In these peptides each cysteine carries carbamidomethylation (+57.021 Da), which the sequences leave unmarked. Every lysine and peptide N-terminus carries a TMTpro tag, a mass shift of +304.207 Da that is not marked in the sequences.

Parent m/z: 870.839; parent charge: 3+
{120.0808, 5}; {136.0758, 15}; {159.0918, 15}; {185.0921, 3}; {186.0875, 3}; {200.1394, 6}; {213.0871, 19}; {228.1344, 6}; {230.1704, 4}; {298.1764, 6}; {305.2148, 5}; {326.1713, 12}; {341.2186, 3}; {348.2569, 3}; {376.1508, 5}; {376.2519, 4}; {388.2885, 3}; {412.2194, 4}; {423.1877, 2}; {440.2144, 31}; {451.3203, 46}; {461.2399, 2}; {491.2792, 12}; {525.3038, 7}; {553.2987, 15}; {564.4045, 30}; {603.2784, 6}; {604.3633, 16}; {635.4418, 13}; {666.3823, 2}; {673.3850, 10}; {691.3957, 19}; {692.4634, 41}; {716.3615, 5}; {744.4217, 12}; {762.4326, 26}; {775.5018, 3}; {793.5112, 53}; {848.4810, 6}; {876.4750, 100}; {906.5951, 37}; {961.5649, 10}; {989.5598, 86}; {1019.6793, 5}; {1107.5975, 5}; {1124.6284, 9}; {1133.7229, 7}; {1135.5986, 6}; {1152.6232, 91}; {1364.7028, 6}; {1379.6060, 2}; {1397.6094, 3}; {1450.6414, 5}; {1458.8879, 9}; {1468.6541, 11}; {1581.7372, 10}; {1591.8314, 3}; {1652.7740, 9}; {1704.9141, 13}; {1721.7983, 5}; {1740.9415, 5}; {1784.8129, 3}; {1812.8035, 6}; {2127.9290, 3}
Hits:
- ADISANIYPDINIITGALK (confident, 99%)
Share of listed intensity explained: 86%; Backbone bonds with an ion: 17 of 18; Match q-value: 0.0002; Protein match: Beta-chimaerin (Chn2, Q03070); Position in protein: 162-180; Taxon: Rattus norvegicus; Observed mass: 2609.495 Da; Residues whose order the peaks leave open: P9-D10
Explained peaks:
b6: 876.4750
b8: 1152.6232
b7: 989.5598
y5: 793.5112
y1: 451.3203
y4: 692.4634
y6: 906.5951
internal-PDIN: 440.2144
y2: 564.4045
b5: 762.4326
internal-PD: 213.0871
b4: 691.3957
b3: 604.3633
imm(Y): 136.0758
internal-PDINI: 553.2987
y3: 635.4418
b13: 1704.9141
b2: 491.2792
b5-H2O: 744.4217
internal-PDI: 326.1713
a7: 961.5649
b4-H2O: 673.3850
y11: 1458.8879
a8: 1124.6284
y8: 1133.7229
internal-NI: 228.1344
b8-NH3: 1135.5986
b10: 1364.7028
internal-NI-CO: 200.1394
a6: 848.4810
y7: 1019.6793
internal-YPD: 376.1508
intact tag: 305.2148
b1: 376.2519
internal-AN: 186.0875
internal-INI: 341.2186
a1: 348.2569
internal-PD-CO: 185.0921
b12: 1591.8314
y5-H2O: 775.5018
internal-PDINII: 666.3823

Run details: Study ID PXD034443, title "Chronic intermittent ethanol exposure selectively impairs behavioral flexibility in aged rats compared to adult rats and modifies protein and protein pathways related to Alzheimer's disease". The sample was obtained from Rattus norvegicus. Recorded for this sample: material: hippocampus; time: young adult (8 weeks old at start); tmt mix: ethanol gavage and water gavage rats; fraction: 11. Proteins were digested with trypsin. The peptides were measured on Q Exactive HF.